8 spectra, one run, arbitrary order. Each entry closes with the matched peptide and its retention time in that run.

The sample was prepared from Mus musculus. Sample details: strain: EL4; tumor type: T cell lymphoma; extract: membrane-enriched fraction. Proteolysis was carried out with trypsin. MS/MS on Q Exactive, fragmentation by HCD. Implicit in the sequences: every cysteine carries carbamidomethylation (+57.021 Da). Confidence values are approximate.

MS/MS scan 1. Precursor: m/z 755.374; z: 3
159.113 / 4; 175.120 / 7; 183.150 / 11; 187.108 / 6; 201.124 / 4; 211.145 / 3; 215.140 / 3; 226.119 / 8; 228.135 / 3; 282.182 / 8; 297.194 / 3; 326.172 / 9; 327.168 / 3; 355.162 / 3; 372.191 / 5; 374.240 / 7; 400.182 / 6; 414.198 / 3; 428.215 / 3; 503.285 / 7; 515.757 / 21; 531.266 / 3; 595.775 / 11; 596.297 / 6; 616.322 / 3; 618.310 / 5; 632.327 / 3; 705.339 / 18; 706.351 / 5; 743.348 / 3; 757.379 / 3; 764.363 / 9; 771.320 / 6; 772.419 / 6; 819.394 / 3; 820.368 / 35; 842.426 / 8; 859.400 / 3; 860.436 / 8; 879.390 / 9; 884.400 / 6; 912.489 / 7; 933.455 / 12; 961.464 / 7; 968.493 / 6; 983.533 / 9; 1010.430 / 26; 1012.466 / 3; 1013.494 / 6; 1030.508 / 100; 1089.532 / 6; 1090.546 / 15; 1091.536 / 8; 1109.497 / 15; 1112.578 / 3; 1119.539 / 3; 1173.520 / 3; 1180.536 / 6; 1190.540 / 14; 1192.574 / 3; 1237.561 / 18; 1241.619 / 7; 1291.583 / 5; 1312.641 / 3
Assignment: VSISGTSVELTCPLDSDENLK (0.99)
Matched peaks:
a2: 159.113
int. PL-CO: 183.150
b2: 187.108
int. SI: 201.124
int. PL: 211.145
int. LT: 215.140
int. NL: 228.135
b3-H2O: 282.182
int. PLD: 326.172
y3: 374.240
y4: 503.285
y9²⁺: 515.757
y10²⁺: 595.775
y5: 618.310
b7: 632.327
y6: 705.339
y7: 820.368
b9-H2O: 842.426
b9: 860.436
y8: 933.455
y9: 1030.508
y10-NH3: 1173.520
y10: 1190.540
y11: 1291.583
Elution time: 99.7 minutes

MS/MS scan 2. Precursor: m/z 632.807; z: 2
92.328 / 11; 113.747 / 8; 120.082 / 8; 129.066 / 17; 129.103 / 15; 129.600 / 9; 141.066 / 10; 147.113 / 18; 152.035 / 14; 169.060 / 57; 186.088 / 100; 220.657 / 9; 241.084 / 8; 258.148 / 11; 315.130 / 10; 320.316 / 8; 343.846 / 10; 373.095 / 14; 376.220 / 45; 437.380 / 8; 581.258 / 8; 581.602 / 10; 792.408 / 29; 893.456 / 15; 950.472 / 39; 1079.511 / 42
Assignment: GQEGTSSEITQK (0.99)
Matched peaks:
y1-H2O: 129.103
y1: 147.113
b2-NH3: 169.060
b2: 186.088
y2-NH3: 258.148
b3: 315.130
y3: 376.220
y7: 792.408
y8: 893.456
y9: 950.472
y10: 1079.511
Elution time: 30.1 minutes

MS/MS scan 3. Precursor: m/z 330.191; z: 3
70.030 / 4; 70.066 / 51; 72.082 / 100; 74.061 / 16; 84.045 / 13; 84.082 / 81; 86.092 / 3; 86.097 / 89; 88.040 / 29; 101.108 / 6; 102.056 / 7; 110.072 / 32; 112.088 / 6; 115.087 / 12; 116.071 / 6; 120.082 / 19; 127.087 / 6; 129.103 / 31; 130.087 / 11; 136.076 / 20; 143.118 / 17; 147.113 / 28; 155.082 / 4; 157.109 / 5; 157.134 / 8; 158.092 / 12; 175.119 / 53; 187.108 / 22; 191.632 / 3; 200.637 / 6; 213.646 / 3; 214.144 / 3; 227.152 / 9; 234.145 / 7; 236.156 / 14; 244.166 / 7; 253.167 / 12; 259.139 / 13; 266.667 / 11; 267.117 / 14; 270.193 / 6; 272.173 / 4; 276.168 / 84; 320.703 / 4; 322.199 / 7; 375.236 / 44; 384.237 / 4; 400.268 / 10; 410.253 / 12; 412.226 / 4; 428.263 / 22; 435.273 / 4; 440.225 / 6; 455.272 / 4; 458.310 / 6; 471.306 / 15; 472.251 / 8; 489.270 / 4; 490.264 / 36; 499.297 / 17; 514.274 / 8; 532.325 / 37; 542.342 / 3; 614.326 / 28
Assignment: LRGTADVTR (0.99)
Matched peaks:
immonium V: 72.082
immonium T: 74.061
immonium L/I: 86.097
immonium D: 88.040
immonium R-NH3: 112.088
b2-NH3²⁺: 127.087
y1-H2O: 157.109
y1-NH3: 158.092
y1: 175.119
b2-NH3: 253.167
y2-NH3: 259.139
b2: 270.193
y2: 276.168
y3: 375.236
a4: 400.268
b4-H2O: 410.253
b4: 428.263
a5: 471.306
y4-H2O: 472.251
y4: 490.264
b5: 499.297
b6: 614.326
Elution time: 26.9 minutes

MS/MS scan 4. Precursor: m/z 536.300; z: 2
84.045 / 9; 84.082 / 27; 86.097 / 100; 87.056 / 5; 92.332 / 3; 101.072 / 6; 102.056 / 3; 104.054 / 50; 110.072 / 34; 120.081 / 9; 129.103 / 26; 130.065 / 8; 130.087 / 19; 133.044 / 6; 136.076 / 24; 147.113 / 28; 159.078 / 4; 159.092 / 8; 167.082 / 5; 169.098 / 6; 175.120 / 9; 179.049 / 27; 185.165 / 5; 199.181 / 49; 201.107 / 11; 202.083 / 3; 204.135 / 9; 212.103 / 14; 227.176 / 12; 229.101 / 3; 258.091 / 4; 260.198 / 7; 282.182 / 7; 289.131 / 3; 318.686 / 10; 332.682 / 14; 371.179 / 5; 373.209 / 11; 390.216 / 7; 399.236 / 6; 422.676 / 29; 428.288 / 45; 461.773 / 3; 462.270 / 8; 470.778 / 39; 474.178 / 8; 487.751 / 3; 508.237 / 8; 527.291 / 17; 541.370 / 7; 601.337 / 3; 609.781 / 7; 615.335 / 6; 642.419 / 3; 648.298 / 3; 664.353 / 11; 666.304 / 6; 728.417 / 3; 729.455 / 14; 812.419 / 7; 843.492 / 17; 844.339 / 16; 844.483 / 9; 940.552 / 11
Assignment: MPNSTIPALK (0.99)
Matched peaks:
immonium K-NH3: 84.082
immonium L/I: 86.097
immonium N: 87.056
immonium M: 104.054
y1-H2O: 129.103
y1-NH3: 130.087
y1: 147.113
int. PA: 169.098
a2: 201.107
int. NS: 202.083
int. PN: 212.103
b2: 229.101
y2: 260.198
int. IPA: 282.182
y4: 428.288
y9-H2O²⁺: 461.773
y9²⁺: 470.778
precursor-H2O²⁺: 527.291
y5: 541.370
y6: 642.419
y7: 729.455
y8: 843.492
y9: 940.552
Elution time: 65.7 minutes

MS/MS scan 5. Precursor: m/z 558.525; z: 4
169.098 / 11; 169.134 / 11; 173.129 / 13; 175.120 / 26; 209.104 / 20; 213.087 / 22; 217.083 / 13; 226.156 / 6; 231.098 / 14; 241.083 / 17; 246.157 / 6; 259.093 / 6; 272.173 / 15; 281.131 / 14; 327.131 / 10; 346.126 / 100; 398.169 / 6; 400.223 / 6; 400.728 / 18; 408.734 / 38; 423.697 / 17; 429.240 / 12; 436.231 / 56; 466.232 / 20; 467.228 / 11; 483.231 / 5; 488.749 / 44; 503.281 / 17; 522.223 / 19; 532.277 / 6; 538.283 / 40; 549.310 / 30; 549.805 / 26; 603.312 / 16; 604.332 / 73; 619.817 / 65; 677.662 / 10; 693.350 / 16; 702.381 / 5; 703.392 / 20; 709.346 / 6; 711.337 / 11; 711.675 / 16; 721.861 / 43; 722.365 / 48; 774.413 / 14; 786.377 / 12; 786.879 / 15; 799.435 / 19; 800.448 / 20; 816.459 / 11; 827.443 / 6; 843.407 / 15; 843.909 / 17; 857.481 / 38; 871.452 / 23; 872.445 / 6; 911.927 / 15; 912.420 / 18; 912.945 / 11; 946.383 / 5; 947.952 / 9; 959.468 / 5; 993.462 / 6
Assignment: VTHAHNEGFYVCPGPHRPR (0.99)
Matched peaks:
a2: 173.129
y1: 175.120
y2: 272.173
y7-NH3²⁺: 400.223
y7²⁺: 408.734
b8²⁺: 423.697
int. GFYV: 467.228
y8²⁺: 488.749
y9²⁺: 538.283
y10²⁺: 619.817
y17³⁺: 677.662
y11²⁺: 693.350
y6-NH3: 702.381
y18³⁺: 711.337
y18³⁺+i: 711.675
y12²⁺: 721.861
y12²⁺+i: 722.365
y13²⁺: 786.377
y13²⁺+i: 786.879
y7-NH3: 799.435
y7: 816.459
y14²⁺: 843.407
y14²⁺+i: 843.909
y15²⁺: 911.927
y8-NH3: 959.468
b9: 993.462
Elution time: 38.7 minutes

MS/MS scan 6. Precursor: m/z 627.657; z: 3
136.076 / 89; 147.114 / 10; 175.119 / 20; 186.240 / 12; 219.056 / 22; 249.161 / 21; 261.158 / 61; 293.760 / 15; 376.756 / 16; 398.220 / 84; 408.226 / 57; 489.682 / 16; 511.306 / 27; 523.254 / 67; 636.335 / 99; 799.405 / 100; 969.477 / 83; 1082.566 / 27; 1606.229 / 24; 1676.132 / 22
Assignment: IFHIVEDDLYIDFGGK (0.99)
Matched peaks:
immonium Y: 136.076
y1: 147.114
b2: 261.158
b3: 398.220
y4: 408.226
b4: 511.306
y5: 523.254
y6: 636.335
y7: 799.405
b8: 969.477
b9: 1082.566
Elution time: 113.8 minutes

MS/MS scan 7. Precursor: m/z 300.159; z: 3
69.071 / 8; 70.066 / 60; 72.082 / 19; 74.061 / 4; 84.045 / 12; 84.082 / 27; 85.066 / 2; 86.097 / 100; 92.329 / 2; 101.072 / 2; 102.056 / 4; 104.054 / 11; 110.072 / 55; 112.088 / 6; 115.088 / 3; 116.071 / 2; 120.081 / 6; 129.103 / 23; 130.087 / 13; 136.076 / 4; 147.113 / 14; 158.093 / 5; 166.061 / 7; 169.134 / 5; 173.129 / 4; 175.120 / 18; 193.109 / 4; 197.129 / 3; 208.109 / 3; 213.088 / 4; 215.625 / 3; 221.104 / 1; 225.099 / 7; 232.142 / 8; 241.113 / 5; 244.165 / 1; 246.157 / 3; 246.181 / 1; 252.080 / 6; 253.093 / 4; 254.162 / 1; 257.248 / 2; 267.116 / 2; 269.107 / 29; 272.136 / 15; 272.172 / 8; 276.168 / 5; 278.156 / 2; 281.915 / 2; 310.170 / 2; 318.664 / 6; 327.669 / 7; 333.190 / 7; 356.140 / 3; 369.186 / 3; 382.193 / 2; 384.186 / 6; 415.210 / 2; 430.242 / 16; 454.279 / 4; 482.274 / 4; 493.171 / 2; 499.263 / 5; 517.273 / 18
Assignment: LMHSPTGR (0.99)
Matched peaks:
immonium P: 70.066
immonium T: 74.061
immonium L/I: 86.097
immonium M: 104.054
immonium H: 110.072
immonium R-NH3: 112.088
y1-NH3: 158.093
y1: 175.120
y4²⁺: 215.625
int. HS: 225.099
y2: 232.142
int. MH-CO: 241.113
int. MH: 269.107
y6-H2O²⁺: 318.664
y6²⁺: 327.669
y3: 333.190
int. MHS: 356.140
b3: 382.193
y7-H2O²⁺: 384.186
y4: 430.242
y5-H2O: 499.263
y5: 517.273
Elution time: 26.5 minutes

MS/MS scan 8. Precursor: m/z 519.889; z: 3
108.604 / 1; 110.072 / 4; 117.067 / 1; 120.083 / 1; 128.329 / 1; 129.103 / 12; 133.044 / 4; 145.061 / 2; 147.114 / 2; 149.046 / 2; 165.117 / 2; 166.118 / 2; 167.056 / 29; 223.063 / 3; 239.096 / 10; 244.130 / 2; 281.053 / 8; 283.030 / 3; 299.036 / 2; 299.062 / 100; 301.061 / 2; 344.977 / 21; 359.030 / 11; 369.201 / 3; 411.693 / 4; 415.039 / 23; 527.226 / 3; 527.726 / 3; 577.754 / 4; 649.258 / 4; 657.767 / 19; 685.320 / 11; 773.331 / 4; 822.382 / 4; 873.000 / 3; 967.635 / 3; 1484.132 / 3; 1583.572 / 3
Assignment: SGVCTCAHGCVHGR (0.99)
Matched peaks:
immonium H: 110.072
a2: 117.067
immonium C(cam): 133.044
b2: 145.061
b3: 244.130
y3: 369.201
y7²⁺: 411.693
y9²⁺: 527.226
y9²⁺+i: 527.726
y10²⁺: 577.754
y11-NH3²⁺: 649.258
y11²⁺: 657.767
y6: 685.320
y7: 822.382
Elution time: 25.2 minutes